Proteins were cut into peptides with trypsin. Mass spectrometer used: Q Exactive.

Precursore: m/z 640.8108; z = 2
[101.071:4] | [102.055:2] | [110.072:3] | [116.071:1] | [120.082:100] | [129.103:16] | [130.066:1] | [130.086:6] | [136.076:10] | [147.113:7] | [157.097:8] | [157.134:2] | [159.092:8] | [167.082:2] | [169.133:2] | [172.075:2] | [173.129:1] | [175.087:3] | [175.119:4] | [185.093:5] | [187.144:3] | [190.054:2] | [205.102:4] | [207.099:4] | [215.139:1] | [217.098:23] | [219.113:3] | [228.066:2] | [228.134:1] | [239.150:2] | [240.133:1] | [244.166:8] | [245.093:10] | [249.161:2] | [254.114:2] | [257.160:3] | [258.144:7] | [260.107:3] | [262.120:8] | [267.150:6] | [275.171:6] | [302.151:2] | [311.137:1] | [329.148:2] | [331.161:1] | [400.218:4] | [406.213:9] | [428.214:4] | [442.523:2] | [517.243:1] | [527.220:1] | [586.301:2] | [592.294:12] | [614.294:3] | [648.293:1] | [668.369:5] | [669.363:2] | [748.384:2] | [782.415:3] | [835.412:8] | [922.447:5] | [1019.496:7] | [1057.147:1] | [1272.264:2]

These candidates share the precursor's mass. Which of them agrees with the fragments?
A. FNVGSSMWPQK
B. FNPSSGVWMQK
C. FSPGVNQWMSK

Option: B; peptide: FNPSSGVWMQK. Ion matches (b and y): 4 for A, 9 for B and 1 for C.

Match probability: 0.99
Annotated peaks: 101.071 immonium Q, 120.082 immonium F, 129.103 y1-18, 130.086 y1-17, 147.113 y1, 157.097 internal GV, 159.092 immonium W, 167.082 internal PS-18, 185.093 internal PS, 245.093 b2-17, 257.160 y2-18, 258.144 y2-17, 260.107 internal MQ, 262.120 b2, 275.171 y2, 329.148 internal PSSG, 331.161 internal SSGV, 406.213 y3, 428.214 internal PSSGV, 592.294 y4, 614.294 internal PSSGVW, 748.384 y6, 835.412 y7, 922.447 y8, 1019.496 y9